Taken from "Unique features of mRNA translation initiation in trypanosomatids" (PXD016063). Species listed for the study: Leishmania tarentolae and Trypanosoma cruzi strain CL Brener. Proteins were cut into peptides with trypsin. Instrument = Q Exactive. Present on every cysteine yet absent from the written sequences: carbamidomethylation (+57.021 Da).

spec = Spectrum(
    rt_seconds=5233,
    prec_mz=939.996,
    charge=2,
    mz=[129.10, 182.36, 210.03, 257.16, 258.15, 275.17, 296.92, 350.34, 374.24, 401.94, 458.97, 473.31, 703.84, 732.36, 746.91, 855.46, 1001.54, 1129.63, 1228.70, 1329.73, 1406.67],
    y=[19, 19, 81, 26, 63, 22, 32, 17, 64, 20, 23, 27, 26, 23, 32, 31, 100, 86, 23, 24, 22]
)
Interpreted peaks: 1001.54 = y9, 1129.63 = y10, 374.24 = y3, 258.15 = y2-17, 746.91 = y13^2, 473.31 = y4, 257.16 = y2-18, 703.84 = b13^2, 1329.73 = y12, 732.36 = b7-18, 1228.70 = y11, 1406.67 = b13, 275.17 = y2, 129.10 = y1-18
Best hit: SAIDYTVKGENIDVVQK
Match probability: 99%
Formula: C82H135N21O29; Backbone bonds with an ion: 8 of 16; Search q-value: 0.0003; Observed mass: 1877.977 Da